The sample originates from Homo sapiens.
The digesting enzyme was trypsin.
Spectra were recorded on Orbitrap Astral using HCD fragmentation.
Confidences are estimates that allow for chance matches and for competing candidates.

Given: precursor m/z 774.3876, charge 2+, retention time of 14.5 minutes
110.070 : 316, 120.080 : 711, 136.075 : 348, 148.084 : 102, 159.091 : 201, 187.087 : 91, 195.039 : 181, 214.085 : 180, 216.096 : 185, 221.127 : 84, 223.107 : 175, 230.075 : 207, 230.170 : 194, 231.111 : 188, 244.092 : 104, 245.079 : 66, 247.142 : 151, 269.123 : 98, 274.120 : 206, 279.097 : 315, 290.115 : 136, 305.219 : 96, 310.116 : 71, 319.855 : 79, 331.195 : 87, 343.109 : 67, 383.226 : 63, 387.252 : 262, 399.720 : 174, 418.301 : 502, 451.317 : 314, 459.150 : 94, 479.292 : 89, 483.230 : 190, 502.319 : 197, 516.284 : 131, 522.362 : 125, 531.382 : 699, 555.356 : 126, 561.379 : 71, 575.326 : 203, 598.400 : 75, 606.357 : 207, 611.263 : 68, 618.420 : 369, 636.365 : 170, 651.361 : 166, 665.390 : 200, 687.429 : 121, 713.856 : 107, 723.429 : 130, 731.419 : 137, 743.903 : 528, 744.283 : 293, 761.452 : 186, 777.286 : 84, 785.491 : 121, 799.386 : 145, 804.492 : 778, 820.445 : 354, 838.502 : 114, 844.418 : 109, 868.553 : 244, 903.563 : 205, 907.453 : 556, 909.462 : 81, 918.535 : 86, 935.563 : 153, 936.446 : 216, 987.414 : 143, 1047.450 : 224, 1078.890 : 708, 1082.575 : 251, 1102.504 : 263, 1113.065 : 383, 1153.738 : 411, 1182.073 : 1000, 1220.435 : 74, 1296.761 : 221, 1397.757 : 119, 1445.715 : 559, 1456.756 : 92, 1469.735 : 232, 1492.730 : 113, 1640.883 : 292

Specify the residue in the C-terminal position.
Glycine (G)

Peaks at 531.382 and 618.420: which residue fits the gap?
The match is serine (S): gap 87.038, residue mass 87.032.

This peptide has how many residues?
10 amino acid residues.

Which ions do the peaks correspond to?
223.107 is y2 +FG; 744.283 is y6; 418.301 is b1 +[TMTpro]-L; 531.382 is b2 +I; 618.420 is b3 +S; 804.492 is b4 +W; 1082.575 is b6 +YD; 120.080 is imm F; 136.075 is imm Y; 159.091 is imm W

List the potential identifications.
* [TMTpro]-LISWYDNEFG 0.98

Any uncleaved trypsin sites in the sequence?
No missed cleavages.

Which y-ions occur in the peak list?
y2 and y6.